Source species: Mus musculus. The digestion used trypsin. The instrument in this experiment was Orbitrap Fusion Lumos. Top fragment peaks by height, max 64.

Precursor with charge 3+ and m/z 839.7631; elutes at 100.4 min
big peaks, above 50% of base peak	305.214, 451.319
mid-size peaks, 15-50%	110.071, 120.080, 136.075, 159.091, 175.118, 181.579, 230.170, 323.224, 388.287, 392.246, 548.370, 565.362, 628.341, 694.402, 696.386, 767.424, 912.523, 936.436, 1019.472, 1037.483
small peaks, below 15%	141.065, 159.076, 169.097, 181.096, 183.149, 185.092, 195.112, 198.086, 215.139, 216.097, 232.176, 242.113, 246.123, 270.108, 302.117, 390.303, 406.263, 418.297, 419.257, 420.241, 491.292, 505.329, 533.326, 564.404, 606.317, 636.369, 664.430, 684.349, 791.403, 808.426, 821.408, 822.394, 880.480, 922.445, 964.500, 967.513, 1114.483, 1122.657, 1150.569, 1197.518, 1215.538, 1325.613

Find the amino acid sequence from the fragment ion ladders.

Precursor record: m/z 839.7631 | charge 3+ | neutral mass 2516.267 Da.

y series, reading in from the C-terminus, initial value water plus a proton (19.018):
y1 451.319: +432.301 = K(+304.21)
y2 565.362: +114.043 = N
y3 694.402: +129.040 = E
y4 880.480: +186.078 = W
y5 967.513: +87.033 = S
Difference between MH+ and the last y ion: 1549.76 = an open gap

Series: b; read from: N-terminus; start: a proton (1.007):
b1 491.292: +490.285 = W with the terminal +304.21
b2 606.317: +115.025 = perhaps D
b4 822.394: +216.077 = a gap, perhaps D + T, or E + S
b5 936.436: +114.042 = N
b6 1037.483: +101.047 = T
b7 1150.569: +113.086 = L/I

The complement of y 967.513 lies 400.20 from b 1150.569: an open gap

So far the sequence reads (tmtpro)-W<115.025><216.077>NTL<400.20>SWENK(tmtpro), with masses in place of the unread parts. L = Leu or Ile.

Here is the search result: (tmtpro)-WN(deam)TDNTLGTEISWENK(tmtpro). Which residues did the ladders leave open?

Gap 115.025 -> N(deam) (115.027)
Gap 216.077 -> TD (216.075)
Gap 400.20 -> GTEI (400.196)
Its calculated mass is 2516.268 Da, and the precursor gives 2516.267.

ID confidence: 90%
Lower-ranked matches: (tmtpro)-WNTDN(deam)TLGTEISWENK(tmtpro), probability 5%
Peak assignments (first sequence):
y1 +K(tmtpro)	451.319
y2 +N	565.362
y3 +E	694.402
y4 +W	880.480
y5 +S	967.513
b1 +(tmtpro)-W	491.292
b2 +N(deam)	606.317
b4 +TD	822.394
b5 +N	936.436
b6 +T	1037.483
b7 +L	1150.569
b6-18	1019.472
immonium W	159.091
whole tag	305.214